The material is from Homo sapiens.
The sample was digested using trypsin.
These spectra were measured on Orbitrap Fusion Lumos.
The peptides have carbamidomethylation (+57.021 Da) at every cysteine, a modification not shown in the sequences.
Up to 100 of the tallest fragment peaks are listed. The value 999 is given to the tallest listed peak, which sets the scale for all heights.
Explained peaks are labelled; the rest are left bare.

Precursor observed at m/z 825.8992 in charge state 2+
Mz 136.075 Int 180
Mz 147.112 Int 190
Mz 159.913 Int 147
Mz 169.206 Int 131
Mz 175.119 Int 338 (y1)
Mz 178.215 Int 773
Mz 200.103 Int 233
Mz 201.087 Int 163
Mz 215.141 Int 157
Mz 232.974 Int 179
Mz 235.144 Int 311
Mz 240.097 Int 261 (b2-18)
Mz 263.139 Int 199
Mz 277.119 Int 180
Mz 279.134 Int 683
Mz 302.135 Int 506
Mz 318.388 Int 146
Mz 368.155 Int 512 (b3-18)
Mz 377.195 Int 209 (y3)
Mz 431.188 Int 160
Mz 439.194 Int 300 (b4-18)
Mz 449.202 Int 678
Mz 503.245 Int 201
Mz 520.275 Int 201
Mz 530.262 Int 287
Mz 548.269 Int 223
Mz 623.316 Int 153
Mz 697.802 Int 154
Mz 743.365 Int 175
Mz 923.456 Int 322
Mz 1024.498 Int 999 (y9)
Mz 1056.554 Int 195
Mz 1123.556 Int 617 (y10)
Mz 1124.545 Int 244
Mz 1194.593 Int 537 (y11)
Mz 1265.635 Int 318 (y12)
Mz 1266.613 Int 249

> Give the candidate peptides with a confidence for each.
EQQAAVTSSIMQAMR
Confidence: almost certain

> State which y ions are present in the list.
y1, y3, y9, y10, y11 and y12.